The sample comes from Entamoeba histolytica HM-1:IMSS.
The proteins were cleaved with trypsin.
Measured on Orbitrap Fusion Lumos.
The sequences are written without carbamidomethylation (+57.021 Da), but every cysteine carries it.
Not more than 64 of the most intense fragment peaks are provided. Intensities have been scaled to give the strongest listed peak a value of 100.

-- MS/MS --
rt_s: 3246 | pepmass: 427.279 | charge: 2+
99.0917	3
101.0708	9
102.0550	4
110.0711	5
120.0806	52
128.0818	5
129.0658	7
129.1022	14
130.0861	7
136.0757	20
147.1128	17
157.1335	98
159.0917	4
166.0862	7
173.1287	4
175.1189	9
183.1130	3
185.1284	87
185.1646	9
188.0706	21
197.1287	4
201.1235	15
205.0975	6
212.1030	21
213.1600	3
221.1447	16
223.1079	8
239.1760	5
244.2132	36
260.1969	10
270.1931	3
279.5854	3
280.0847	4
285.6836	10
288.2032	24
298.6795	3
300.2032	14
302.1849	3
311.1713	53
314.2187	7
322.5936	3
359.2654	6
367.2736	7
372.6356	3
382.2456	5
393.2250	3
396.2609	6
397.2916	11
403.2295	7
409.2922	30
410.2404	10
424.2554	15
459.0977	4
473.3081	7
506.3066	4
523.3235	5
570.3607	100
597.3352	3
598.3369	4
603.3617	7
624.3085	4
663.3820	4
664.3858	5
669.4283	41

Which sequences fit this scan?
ALVPNVIK (prob. 99%)

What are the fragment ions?
129.10  y1-H2O
130.09  y1-NH3
147.11  y1
157.13  a2
185.13  b2
185.16  int. LV-CO
197.13  int. VP
212.10  int. PN
213.16  int. LV
260.20  y2
285.68  y5 2+
311.17  int. VPN
359.27  y3
410.24  int. VPNV
424.26  int. LVPN
473.31  y4
570.36  y5
669.43  y6

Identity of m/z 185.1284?
m/z 185.1284 represents b2, namely the first 2 residues (AL), charge 1+.